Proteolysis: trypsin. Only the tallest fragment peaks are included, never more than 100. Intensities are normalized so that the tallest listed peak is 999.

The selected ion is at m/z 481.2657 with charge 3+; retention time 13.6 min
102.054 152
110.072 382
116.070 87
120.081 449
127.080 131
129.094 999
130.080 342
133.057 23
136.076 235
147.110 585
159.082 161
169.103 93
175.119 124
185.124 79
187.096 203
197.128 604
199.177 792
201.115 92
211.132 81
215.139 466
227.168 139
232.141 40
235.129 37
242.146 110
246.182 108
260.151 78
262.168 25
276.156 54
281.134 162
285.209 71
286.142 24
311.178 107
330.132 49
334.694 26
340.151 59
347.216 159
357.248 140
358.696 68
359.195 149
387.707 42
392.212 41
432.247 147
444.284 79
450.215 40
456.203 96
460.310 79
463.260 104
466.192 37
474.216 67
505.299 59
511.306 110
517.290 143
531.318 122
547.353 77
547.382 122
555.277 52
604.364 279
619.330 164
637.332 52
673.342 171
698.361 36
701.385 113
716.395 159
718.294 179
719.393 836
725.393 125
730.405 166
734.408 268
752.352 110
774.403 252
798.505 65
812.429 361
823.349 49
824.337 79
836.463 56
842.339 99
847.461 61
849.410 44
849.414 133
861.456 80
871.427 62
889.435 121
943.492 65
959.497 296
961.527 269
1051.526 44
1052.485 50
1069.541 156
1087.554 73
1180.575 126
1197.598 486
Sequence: LIQQFSGHSSPLK
Chance of being right: 0.99
PTMs: none
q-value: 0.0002
Measured neutral mass: 1440.775 Da
Stretches of unproven order: L1-Q3, P11-L12
Peak assignments:
110.07  immonium H
120.08  immonium F
147.11  y1+
199.18  a2+
334.69  y6++
357.25  y3+
444.28  y4+
531.32  y5+
725.39  y7+
774.40  b7+
812.43  y8+
959.50  y9+
1069.54  y10-H2O+
1087.55  y10+
1197.60  y11-H2O+